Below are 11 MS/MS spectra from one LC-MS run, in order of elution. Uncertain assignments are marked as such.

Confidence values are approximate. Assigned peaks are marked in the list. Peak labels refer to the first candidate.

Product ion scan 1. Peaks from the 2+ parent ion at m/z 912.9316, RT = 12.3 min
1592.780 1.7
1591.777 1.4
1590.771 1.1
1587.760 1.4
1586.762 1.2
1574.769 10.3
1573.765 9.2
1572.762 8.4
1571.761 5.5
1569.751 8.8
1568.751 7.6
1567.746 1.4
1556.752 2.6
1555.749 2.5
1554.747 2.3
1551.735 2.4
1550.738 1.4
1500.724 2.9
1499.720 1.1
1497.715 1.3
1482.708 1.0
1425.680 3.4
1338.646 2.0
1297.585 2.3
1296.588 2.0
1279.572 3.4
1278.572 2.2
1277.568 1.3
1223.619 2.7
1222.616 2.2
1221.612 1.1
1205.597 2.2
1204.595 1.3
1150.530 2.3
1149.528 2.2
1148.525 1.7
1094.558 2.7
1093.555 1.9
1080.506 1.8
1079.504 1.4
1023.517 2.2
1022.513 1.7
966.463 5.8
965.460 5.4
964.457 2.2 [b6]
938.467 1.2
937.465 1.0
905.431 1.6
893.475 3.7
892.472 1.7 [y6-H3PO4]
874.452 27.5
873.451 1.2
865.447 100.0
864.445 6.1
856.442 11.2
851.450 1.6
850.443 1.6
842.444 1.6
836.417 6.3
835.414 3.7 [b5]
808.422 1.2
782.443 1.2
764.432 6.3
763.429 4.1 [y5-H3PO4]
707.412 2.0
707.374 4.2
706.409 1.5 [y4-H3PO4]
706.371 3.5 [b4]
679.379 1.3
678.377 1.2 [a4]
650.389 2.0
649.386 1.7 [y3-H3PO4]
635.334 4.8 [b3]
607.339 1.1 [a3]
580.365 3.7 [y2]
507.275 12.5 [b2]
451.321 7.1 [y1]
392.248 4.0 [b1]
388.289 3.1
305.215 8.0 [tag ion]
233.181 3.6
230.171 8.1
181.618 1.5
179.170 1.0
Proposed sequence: (+304.21)-SDQAEEGGS(+79.97)EK(+304.21) (90%)
Molecular formula: C59[13C]14H120N15[15N]4O32P | Share of listed intensity explained: 16% | Organism: Mus musculus

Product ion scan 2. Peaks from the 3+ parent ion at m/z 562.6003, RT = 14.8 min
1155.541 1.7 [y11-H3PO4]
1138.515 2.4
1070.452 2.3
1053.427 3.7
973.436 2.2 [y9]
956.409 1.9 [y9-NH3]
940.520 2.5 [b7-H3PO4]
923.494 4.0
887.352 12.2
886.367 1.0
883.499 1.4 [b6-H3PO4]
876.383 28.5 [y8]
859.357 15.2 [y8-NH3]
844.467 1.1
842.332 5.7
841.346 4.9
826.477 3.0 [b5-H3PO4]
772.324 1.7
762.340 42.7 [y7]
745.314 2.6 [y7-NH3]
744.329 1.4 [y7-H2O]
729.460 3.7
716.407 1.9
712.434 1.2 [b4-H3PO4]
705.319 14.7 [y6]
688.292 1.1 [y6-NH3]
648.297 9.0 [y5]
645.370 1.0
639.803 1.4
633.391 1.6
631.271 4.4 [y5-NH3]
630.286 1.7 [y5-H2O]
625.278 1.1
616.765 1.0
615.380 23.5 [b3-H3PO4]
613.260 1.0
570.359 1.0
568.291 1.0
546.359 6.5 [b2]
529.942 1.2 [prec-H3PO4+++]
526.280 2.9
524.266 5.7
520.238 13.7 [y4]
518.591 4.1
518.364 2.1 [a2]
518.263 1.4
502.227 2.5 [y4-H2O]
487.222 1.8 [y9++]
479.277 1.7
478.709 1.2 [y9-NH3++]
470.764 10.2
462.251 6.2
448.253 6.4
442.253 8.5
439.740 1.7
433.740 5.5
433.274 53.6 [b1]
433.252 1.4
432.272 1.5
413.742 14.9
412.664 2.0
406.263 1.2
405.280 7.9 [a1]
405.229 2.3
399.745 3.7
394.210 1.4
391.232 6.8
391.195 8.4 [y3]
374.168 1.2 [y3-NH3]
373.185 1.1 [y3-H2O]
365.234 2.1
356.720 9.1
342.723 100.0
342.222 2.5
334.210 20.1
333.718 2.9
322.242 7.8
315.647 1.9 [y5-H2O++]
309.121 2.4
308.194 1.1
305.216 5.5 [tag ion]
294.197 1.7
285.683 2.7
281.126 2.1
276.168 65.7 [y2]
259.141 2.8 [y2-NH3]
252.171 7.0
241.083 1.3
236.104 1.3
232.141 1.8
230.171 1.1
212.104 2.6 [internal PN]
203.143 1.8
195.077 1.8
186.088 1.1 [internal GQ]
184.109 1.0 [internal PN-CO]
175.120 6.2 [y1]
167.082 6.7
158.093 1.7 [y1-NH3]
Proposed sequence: (+304.21)-QLS(+79.97)PNGGQEDTR (99%)
Molecular formula: C59[13C]7H110N19[15N]2O28P | Share of listed intensity explained: 52% | Organism: Mus musculus

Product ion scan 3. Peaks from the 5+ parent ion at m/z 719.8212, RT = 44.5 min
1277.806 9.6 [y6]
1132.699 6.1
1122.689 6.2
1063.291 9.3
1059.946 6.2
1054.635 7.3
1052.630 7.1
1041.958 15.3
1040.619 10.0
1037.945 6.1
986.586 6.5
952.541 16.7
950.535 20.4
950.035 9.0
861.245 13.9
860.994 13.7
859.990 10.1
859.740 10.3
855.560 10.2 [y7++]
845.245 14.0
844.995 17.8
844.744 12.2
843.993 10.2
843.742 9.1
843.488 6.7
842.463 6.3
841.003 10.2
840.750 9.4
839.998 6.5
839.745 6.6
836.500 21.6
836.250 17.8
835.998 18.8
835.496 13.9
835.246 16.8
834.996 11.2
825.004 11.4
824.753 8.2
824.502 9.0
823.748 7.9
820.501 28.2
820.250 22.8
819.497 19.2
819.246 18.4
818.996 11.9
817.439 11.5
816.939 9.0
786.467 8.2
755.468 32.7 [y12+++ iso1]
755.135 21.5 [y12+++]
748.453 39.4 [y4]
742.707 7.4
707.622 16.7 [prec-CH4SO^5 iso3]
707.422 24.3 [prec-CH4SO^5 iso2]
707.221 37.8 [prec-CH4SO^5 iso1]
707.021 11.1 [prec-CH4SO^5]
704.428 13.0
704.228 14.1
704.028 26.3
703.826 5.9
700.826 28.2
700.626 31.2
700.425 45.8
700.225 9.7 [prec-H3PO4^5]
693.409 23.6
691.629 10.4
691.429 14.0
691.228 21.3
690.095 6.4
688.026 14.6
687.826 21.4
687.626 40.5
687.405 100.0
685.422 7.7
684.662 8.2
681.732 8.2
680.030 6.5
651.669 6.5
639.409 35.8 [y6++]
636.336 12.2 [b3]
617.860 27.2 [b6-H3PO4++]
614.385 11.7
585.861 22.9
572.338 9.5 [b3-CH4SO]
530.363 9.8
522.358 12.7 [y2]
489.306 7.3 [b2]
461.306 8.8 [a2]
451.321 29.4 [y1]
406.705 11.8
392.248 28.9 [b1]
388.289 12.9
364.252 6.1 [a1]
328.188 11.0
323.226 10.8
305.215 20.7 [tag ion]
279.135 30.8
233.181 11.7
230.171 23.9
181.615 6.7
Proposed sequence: (+304.21)-SPM(+15.99)PK(+304.21)S(+79.97)PVEEVK(+304.21)PK(+304.21)PEAK(+304.21) (99%)
Molecular formula: C128[13C]35H274N27[15N]10O46PS | Share of listed intensity explained: 26% | Organism: Mus musculus

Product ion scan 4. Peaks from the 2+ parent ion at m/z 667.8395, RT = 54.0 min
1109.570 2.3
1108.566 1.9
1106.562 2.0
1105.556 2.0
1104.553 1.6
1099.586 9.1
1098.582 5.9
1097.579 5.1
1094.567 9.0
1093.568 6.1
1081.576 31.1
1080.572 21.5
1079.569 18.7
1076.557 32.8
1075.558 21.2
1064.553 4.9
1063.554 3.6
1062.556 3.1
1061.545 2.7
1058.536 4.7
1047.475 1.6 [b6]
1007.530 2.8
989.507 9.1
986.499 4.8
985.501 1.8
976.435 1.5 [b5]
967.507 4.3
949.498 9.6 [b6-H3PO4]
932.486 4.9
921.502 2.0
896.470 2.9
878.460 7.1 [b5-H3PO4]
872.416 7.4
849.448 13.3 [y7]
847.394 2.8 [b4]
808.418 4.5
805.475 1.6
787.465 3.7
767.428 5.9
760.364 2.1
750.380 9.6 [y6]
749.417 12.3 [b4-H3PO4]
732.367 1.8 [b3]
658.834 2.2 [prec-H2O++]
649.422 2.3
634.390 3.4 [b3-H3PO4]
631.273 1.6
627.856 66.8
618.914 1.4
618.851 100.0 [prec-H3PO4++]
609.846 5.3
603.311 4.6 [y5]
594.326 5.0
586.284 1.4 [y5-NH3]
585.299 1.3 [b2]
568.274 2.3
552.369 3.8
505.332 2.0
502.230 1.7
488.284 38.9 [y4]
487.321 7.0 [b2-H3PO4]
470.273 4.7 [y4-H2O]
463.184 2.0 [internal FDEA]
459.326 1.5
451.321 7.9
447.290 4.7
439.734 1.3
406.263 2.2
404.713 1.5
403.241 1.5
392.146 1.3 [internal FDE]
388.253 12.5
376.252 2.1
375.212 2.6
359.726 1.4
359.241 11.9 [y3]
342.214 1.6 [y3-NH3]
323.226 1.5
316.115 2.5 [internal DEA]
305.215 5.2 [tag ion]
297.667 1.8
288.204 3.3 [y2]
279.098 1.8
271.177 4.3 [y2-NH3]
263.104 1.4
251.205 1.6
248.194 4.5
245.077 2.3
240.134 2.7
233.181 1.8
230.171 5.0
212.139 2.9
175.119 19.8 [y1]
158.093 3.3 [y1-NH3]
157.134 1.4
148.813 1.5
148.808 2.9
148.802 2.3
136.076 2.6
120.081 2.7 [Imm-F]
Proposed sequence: (+304.21)-T(+79.97)VFDEAIR (99%)
Molecular formula: C50[13C]7H93N12[15N]2O20P | Share of listed intensity explained: 40%

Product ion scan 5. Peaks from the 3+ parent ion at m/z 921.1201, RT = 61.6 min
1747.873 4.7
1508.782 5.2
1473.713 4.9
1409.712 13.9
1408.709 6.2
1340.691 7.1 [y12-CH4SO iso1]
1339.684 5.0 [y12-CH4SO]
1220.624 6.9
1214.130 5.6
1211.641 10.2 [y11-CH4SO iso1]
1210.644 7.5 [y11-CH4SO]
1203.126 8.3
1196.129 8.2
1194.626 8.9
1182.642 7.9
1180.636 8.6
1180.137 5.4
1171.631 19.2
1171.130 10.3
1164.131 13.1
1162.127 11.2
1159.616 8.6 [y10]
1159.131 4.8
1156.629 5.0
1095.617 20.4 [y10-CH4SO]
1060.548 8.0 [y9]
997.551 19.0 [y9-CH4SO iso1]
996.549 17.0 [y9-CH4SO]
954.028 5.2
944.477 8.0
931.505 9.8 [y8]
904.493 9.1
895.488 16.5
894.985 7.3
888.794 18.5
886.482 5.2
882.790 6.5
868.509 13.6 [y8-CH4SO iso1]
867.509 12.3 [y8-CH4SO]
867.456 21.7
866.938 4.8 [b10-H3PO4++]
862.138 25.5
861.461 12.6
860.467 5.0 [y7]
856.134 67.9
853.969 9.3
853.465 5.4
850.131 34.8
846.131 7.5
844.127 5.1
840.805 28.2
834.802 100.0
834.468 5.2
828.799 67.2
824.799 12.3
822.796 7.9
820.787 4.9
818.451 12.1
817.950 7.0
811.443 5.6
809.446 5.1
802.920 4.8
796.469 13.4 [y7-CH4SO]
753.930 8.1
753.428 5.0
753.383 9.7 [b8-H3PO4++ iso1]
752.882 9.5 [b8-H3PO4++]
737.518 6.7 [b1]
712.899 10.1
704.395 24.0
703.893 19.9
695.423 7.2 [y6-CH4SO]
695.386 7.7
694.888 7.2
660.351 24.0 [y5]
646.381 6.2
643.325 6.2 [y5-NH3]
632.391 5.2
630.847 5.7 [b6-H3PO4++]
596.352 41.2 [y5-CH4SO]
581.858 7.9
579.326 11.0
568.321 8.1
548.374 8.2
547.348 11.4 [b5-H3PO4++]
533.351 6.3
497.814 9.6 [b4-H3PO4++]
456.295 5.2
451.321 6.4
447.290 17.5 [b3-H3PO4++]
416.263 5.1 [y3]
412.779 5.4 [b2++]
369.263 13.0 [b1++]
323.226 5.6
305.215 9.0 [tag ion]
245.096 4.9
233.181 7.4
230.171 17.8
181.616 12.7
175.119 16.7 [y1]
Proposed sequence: (+304.21)-K(+304.21)SS(+79.97)TVS(+79.97)EDVEATVPM(+15.99)LQR (70%); alternatively (+304.21)-K(+304.21)SST(+79.97)VS(+79.97)EDVEATVPM(+15.99)LQR (15%)
Organism: Mus musculus

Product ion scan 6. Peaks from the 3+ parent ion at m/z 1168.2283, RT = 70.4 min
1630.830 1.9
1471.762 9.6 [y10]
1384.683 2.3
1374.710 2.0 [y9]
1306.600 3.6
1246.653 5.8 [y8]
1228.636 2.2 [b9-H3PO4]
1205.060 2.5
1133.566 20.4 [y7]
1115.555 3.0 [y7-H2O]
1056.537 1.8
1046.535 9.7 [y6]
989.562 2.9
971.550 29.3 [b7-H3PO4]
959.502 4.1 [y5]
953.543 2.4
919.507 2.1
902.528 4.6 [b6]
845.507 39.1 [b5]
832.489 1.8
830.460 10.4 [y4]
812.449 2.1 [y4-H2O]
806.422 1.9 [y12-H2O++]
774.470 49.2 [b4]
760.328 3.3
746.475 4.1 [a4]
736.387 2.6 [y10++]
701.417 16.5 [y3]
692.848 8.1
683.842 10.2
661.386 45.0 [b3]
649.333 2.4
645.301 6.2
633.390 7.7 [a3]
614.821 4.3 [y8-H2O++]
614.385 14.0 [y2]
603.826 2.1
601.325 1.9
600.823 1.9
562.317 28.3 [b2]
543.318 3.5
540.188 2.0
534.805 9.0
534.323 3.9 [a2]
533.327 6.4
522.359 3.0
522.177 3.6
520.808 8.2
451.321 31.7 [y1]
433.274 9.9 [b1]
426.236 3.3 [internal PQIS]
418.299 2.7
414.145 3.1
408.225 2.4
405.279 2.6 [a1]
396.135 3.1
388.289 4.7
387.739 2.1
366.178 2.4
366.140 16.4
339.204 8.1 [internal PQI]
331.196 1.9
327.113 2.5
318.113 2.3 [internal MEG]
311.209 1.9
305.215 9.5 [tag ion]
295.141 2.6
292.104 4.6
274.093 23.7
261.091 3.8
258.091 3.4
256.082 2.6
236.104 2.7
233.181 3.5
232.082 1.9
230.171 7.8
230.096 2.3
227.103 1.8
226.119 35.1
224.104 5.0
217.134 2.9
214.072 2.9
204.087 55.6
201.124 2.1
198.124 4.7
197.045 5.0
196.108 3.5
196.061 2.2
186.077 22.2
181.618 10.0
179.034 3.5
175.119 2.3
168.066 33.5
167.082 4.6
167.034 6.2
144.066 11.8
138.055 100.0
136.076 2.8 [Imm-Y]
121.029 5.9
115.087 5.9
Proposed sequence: (+304.21)-QEVIAGS(+79.97)PC(+57.02)SSLMEGTPQISSEESYK(+304.21) (95%)
Molecular formula: C133[13C]14H239N32[15N]4O55PS2 | Share of listed intensity explained: 43% | Organism: Mus musculus

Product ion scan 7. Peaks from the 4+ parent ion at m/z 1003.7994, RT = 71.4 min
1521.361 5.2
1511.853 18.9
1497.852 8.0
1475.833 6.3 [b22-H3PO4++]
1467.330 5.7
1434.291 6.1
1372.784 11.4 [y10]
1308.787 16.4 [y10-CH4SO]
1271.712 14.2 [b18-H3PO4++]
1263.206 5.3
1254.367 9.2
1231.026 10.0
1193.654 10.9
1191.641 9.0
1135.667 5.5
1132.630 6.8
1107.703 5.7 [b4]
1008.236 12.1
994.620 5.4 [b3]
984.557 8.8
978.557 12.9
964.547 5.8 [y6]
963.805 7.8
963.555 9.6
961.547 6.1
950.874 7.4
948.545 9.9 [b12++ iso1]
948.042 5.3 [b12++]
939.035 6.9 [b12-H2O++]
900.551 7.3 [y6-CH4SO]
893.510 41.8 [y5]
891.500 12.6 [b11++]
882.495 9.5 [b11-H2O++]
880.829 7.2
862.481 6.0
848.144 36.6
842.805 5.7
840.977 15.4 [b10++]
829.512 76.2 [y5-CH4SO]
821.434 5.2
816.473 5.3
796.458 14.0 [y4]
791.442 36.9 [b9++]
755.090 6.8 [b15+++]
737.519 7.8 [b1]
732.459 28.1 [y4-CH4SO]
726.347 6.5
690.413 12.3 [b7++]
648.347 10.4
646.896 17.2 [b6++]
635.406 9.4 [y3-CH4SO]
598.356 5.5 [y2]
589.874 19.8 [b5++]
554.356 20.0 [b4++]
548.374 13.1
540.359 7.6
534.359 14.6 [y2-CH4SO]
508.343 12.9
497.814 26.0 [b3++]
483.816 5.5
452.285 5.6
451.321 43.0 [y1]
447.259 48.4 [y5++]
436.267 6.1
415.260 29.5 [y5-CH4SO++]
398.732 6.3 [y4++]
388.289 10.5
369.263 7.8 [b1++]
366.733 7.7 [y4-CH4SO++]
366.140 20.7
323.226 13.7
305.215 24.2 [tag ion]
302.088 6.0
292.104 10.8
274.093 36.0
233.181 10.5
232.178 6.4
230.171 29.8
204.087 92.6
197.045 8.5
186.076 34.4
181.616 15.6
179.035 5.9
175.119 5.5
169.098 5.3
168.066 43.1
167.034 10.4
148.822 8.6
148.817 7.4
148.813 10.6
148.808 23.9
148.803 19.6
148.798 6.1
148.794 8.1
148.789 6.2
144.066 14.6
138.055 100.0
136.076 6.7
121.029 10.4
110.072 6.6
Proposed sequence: (+304.21)-K(+304.21)QELANSSDVTLPDRPLS(+79.97)PPLTAPPTM(+15.99)K(+304.21) (95%)
Molecular formula: C155[13C]21H295N38[15N]6O56PS | Share of listed intensity explained: 42% | Organism: Mus musculus

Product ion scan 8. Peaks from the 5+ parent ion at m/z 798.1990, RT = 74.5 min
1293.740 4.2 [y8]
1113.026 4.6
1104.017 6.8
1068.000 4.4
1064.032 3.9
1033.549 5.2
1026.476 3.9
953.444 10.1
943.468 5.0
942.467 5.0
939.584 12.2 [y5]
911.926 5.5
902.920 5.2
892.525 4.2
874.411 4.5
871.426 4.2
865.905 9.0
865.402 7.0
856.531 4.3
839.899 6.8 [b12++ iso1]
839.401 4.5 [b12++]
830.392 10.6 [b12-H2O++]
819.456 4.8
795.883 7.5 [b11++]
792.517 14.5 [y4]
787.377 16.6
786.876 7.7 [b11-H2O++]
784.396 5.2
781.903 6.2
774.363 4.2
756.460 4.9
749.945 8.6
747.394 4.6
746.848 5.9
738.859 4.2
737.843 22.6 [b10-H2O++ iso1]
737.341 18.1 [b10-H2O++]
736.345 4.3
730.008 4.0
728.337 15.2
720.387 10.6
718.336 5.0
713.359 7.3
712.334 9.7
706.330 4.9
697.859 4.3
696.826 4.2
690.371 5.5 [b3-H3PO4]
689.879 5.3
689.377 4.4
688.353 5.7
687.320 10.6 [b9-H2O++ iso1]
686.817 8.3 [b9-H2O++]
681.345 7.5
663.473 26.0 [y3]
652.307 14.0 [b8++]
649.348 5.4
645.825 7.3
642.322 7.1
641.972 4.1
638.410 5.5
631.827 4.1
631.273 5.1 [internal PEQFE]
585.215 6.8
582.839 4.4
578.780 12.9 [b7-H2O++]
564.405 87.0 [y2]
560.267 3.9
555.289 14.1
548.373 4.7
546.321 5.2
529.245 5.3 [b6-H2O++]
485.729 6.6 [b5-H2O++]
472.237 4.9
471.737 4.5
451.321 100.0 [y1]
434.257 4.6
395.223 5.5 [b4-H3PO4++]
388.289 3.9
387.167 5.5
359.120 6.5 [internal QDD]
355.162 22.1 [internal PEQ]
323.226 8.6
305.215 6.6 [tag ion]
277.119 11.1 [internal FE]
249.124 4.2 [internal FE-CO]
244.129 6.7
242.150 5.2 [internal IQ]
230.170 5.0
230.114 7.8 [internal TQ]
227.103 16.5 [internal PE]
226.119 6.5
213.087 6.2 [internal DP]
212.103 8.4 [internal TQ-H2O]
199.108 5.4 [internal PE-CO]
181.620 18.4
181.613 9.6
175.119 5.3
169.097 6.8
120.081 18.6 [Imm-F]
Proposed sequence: (+304.21)-RC(+57.02)S(+79.97)VTSVESTVSSGTQTAIQDDPEQFEVIK(+304.21) (50%); alternatively (+304.21)-RC(+57.02)SVTS(+79.97)VESTVSSGTQTAIQDDPEQFEVIK(+304.21) (25%); alternatively (+304.21)-RC(+57.02)SVT(+79.97)SVESTVSSGTQTAIQDDPEQFEVIK(+304.21) (5%)

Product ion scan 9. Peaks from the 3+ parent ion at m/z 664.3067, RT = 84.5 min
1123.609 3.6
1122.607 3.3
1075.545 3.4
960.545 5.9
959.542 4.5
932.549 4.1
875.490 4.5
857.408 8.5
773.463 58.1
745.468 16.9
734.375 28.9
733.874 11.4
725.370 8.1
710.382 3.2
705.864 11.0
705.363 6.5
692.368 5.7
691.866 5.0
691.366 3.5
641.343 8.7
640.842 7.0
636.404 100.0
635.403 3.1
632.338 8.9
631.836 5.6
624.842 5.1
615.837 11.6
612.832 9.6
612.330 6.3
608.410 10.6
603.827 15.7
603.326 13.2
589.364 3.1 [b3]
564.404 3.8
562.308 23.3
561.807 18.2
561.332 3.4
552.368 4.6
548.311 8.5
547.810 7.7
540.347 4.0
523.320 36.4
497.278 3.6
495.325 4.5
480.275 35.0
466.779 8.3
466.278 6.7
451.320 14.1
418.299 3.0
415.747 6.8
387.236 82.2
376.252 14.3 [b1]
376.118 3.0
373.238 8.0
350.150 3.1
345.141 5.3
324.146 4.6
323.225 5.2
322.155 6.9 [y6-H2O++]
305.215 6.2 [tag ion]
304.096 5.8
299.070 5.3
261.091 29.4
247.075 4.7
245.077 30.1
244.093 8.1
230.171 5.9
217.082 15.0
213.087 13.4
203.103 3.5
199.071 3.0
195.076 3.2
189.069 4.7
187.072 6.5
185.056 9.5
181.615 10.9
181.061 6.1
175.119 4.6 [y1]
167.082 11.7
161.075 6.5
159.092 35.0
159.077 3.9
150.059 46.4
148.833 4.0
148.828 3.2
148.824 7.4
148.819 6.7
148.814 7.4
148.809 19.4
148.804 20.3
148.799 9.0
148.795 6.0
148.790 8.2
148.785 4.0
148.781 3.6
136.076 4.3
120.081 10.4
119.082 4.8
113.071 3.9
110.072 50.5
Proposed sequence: (+304.21)-AGRS(+79.97)PPGRS(+79.97)SC(+57.02)PAAR (35%); alternatively (+304.21)-AGRS(+79.97)PPGRSS(+79.97)C(+57.02)PAAR (15%); alternatively (+304.21)-AGRSPPGRS(+79.97)S(+79.97)C(+57.02)PAAR (10%)

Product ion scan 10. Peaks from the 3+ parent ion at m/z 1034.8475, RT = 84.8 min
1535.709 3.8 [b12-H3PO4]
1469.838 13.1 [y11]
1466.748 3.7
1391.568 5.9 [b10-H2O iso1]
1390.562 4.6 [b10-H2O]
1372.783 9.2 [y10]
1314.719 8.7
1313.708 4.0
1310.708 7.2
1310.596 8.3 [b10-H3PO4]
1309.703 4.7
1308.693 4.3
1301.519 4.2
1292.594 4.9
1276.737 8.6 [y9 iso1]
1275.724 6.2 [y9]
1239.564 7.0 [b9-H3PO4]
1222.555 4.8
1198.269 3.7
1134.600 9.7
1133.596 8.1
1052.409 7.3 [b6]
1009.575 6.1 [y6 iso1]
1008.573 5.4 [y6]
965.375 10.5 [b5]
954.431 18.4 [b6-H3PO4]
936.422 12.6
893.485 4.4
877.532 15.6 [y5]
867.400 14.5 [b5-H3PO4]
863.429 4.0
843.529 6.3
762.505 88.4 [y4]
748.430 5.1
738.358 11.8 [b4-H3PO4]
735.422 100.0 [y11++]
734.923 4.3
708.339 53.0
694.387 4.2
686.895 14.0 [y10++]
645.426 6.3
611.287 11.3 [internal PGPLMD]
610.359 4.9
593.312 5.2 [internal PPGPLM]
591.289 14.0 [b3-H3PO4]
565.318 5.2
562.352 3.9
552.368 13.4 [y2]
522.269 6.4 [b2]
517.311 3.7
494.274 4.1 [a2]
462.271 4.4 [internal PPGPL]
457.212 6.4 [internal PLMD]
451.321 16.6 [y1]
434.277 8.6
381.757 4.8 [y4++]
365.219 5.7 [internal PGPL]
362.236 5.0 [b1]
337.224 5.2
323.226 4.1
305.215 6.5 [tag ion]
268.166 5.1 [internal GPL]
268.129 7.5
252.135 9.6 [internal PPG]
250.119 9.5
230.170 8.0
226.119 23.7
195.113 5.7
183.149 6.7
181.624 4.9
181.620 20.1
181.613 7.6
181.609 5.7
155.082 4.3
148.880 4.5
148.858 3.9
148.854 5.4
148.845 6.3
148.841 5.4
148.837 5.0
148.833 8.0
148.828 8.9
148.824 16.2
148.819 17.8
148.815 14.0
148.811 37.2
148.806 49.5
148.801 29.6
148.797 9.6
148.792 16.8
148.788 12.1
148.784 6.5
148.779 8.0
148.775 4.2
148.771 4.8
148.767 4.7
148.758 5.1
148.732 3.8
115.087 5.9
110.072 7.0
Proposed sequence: (+304.21)-GC(+57.02)S(+79.97)FESPSTAPQPPGPLMDPLTK(+304.21) (99%)
Molecular formula: C121[13C]14H215N28[15N]4O44PS2 | Share of listed intensity explained: 44% | Organism: Mus musculus

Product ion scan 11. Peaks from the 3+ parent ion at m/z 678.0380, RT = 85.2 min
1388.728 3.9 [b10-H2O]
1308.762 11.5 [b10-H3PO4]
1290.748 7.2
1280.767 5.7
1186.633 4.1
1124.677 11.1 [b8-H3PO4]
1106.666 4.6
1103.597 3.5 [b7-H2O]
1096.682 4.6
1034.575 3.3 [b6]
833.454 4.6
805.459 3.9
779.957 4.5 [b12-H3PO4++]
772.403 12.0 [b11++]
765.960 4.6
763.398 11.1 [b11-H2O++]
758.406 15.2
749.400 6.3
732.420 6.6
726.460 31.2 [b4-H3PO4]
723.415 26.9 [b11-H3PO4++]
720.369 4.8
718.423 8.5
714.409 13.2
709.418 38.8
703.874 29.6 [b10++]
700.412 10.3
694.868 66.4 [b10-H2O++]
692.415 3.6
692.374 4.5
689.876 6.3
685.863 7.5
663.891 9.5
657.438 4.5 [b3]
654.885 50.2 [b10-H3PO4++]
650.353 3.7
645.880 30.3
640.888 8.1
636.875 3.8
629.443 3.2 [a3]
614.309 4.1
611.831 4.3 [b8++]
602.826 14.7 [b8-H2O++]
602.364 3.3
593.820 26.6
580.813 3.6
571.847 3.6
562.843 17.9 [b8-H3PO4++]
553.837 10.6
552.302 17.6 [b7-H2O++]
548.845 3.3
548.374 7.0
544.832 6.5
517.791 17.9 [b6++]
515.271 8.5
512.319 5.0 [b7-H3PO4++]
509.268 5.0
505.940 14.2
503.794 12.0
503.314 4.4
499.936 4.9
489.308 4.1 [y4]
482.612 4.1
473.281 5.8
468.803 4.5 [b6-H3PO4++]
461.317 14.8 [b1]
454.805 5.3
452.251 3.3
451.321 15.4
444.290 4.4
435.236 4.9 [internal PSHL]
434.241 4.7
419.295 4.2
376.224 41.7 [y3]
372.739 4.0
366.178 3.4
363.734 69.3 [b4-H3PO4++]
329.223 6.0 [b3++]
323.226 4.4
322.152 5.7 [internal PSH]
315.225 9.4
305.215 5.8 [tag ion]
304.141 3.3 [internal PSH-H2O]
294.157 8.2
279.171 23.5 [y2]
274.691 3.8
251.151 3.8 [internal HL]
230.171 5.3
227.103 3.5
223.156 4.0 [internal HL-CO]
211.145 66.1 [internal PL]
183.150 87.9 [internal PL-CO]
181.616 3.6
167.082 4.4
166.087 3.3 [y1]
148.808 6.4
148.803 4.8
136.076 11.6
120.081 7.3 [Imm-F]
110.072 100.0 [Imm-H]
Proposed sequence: (+304.21)-RPVS(+79.97)PLSTPSHLPLF (99%)
Molecular formula: C85[13C]7H148N21[15N]2O26P | Share of listed intensity explained: 64% | Organism: Mus musculus

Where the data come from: The sample under study is from Mus musculus. Sample details: strain: C57BL/6J; material: substantia nigra; extract: phosphopeptide enrichment (Fe-NTA); method: TMTpro multiplex, Orbitrap LC-MS/MS; mixed conditions: alpha-synuclein monomer or preformed fibril injection, normoxia (21% oxygen) or hypoxia (11% oxygen). Protein digestion was performed with trypsin. Peptide fragmentation: HCD.